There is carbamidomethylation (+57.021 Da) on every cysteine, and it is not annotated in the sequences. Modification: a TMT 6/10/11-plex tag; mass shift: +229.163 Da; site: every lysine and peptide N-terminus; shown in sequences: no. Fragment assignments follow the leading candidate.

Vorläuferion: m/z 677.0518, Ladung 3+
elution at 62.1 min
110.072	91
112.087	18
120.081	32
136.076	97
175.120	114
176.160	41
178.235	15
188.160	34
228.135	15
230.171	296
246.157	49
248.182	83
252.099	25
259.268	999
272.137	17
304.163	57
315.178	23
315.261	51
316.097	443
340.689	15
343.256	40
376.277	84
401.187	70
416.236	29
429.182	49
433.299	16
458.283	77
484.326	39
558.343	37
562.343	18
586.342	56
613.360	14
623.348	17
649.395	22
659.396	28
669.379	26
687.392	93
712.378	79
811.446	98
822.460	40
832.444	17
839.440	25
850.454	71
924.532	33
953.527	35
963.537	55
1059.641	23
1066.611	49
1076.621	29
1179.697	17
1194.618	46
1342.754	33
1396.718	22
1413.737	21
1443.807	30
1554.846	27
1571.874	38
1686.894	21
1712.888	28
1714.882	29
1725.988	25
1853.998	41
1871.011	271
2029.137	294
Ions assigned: 175.120 y1 +R | 304.163 y2 +E | 953.527 y5 +YKE | 1066.611 y6 +L | 1179.697 y7 +L | 1342.754 y8 +Y | 1443.807 y9 +T | 1571.874 y10 +Q | 1686.894 y11 +D | 343.256 b1 +L | 458.283 b2 +D | 586.342 b3 +Q | 687.392 b4 +T | 850.454 b5 +Y | 963.537 b6 +L | 1076.621 b7 +L | 1725.988 b10 +YKE | 1554.846 y10-NH3 | 669.379 b4-H2O | 832.444 b5-H2O | 315.261 a1 | 558.343 a3 | 659.396 a4 | 822.460 a5 | 2029.137 precursor | 112.087 R-NH3 immonium | 136.076 Y immonium | 230.171 whole tag
Call: LDQTYLLYKEER
Conf.: 0.99
Formula: C87[13C]8H151N19[15N]2O27
Calculated monoisotopic mass: 2028.1297 Da
Precursor error: +1.9 ppm
Explained intensity: 37%
Backbone bonds with an ion: 9 of 11
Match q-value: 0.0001
From protein: UPF0421 protein YgaE (ygaE, P71083)
Position in protein: 193-204
Order taken from the database: Y8-E10

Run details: Material from Bacillus subtilis PY79 was analysed. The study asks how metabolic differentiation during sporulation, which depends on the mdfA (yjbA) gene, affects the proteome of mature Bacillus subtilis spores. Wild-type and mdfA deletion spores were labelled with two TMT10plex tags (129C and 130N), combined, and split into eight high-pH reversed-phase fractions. The sample: strain: PY79; material: mature spores; extract: high pH reversed-phase peptide fraction; fraction: 4. Enzyme: trypsin. Spectra were acquired on Orbitrap Fusion.